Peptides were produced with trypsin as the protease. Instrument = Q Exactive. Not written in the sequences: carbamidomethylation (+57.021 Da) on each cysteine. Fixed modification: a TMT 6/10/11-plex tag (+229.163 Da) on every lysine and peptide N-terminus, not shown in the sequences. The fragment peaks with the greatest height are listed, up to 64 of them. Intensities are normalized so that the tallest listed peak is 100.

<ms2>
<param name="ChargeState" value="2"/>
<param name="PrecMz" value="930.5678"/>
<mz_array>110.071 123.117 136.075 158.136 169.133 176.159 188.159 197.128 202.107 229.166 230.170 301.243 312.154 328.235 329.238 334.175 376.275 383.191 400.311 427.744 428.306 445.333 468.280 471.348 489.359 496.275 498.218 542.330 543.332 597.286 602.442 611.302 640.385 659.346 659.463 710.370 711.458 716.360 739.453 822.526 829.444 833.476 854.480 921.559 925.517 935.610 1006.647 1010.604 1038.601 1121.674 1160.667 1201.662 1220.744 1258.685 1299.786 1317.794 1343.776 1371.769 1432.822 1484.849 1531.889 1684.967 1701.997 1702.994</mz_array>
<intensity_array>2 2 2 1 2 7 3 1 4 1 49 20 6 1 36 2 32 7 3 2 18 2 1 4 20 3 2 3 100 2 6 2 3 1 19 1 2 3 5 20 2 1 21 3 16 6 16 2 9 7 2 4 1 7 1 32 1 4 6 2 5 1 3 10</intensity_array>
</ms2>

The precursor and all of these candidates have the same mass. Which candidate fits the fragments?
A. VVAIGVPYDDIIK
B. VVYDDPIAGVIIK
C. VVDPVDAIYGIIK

C, VVDPVDAIYGIIK.

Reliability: 99%
Peaks accounted for: 376.275 y1, 489.359 y2, 602.442 y3, 659.463 y4, 822.526 y5, 935.610 y6, 1006.647 y7, 1121.674 y8, 1220.744 y9, 1317.794 y10, 1432.822 y11, 1531.889 y12, 329.238 b1, 428.306 b2, 543.332 b3, 640.385 b4, 739.453 b5, 854.480 b6, 925.517 b7, 1038.601 b8, 1201.662 b9, 1258.685 b10, 1371.769 b11, 1484.849 b12, 471.348 y2-18, 1299.786 y10-18, 301.243 a1, 400.311 a2, 711.458 a5, 1010.604 a8, 1343.776 a11, 921.559 prec-18^2, 169.133 int PV-28, 197.128 int PV, 312.154 int VDP, 334.175 int IYG, 383.191 int PVDA, 496.275 int PVDAI, 136.075 Imm-Y, 230.170 cleaved tag